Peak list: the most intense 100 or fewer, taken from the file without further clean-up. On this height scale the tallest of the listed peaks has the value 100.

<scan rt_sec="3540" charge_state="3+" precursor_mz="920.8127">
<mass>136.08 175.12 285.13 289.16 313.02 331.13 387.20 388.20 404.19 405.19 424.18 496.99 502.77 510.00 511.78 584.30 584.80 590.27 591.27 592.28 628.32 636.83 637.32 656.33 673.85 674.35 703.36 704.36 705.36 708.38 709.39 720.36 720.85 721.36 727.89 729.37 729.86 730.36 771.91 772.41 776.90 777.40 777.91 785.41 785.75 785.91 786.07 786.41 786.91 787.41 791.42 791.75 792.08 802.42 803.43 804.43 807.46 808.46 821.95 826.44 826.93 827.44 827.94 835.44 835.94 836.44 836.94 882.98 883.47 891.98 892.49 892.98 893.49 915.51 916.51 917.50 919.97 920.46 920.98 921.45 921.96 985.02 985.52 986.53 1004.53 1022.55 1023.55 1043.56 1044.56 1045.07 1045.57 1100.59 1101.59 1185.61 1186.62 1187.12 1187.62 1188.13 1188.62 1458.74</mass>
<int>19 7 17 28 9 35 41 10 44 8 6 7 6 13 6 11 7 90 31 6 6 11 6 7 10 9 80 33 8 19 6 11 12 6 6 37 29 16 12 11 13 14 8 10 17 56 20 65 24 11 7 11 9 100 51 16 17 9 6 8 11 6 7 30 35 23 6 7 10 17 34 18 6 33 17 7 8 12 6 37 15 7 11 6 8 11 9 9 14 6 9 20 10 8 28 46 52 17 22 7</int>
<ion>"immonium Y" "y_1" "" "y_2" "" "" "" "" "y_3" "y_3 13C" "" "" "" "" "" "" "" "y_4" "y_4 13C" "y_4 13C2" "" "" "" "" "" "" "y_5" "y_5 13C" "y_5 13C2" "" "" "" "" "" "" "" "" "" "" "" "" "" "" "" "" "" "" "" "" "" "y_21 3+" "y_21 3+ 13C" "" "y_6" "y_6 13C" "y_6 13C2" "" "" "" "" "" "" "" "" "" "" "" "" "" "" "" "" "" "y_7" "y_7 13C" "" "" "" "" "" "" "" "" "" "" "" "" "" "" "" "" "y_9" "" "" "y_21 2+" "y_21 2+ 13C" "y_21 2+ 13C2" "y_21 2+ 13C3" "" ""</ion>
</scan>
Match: (ac)-FAKFHPNLVVGGTYSGQIVLWDNR - highly likely, 90%
Theoretical neutral mass: 2759.4184 Da
Precursor error: -0.8 ppm
Share of listed intensity explained: 41%
Bond coverage: 9 of 23
Taxon: Homo sapiens

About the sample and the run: This one is from Homo sapiens. How were the ions fragmented? By HCD.